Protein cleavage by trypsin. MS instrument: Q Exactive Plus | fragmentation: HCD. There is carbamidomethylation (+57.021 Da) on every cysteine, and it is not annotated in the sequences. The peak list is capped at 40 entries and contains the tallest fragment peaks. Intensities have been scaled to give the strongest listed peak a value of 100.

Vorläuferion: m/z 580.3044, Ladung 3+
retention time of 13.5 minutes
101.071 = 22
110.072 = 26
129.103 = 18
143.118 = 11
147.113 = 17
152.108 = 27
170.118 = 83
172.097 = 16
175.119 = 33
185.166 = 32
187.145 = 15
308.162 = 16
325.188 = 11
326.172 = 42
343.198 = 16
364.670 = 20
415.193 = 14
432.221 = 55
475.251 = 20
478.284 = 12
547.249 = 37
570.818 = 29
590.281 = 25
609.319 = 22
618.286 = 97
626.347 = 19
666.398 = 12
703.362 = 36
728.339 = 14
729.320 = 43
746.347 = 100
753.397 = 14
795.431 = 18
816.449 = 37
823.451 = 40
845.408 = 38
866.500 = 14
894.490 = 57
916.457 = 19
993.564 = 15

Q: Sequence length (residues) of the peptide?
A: 14 residues long.

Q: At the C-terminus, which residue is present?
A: The residue is arginine (R).

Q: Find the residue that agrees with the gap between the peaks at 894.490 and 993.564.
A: Subtraction gives 99.074, which matches the residue mass of valine (V) (99.068).

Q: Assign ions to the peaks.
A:
y1 +R: 175.119
y3 +QE: 432.221
y4 +D: 547.249
y5 +A: 618.286
y6 +Q: 746.347
y7 +V: 845.408
y8 +A: 916.457
b5: 609.319
b6 +K(hib): 823.451
b7 +A: 894.490
b8 +V: 993.564
y3-NH3: 415.193
y6-H2O: 728.339
y6-NH3: 729.320
y6-H2O++: 364.670
a2: 185.166
a7: 866.500
immonium Q: 101.071
immonium H: 110.072

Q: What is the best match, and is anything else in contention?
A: VLQHMK(hib)AVQADQER [0.90]

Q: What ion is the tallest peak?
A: Ion: y6. m/z: 746.347. Corresponds to the last 6 residues (QADQER), charge 1+.

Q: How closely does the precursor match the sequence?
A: The mass error is +4.7 ppm, as the calculated m/z is 580.3017.